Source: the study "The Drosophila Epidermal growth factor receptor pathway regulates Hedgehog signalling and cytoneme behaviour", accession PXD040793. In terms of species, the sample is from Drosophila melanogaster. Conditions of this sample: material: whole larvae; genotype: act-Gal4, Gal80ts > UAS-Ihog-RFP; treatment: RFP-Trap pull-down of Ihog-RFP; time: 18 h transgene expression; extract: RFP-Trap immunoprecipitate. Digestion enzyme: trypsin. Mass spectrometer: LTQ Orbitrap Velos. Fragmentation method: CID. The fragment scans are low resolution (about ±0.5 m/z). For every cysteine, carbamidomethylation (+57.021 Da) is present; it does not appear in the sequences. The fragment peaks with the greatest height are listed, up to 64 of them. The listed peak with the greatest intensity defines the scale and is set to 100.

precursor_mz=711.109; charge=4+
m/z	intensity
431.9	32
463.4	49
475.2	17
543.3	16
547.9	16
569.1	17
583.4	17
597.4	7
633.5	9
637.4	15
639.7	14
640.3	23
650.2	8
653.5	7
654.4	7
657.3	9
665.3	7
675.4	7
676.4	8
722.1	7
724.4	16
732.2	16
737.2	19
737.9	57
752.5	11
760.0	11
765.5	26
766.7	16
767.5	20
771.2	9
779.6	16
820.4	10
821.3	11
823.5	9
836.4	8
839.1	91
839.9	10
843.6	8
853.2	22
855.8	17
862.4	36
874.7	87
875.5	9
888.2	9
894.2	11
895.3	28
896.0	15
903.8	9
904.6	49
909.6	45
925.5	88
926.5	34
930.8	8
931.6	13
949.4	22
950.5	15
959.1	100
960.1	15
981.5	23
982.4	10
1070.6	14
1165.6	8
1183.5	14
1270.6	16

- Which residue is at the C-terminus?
  That is lysine (K).

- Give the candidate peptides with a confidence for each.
  NYFAEVEQIAFSPAHLVPGVEPSPDK
Confidence: 99%

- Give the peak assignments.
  {"b17²⁺": 959.1, "y16²⁺": 839.1, "y9": 925.5, "y17²⁺": 874.7, "y9²⁺": 463.4, "b16²⁺": 909.6, "y9 iso1": 926.5, "y15²⁺": 765.5, "b8": 981.5, "b15²⁺ or b7": 853.2, "y17³⁺ or b10²⁺": 583.4, "y5": 543.3, "b6": 724.4, "b8 iso1": 982.4, "y7": 771.2, "b10": 1165.6, "b7-NH3": 836.4, "y14²⁺": 722.1, "y6-H2O": 654.4, "a5": 597.4}

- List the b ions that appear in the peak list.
  b6, b8, b10, b16 and b17.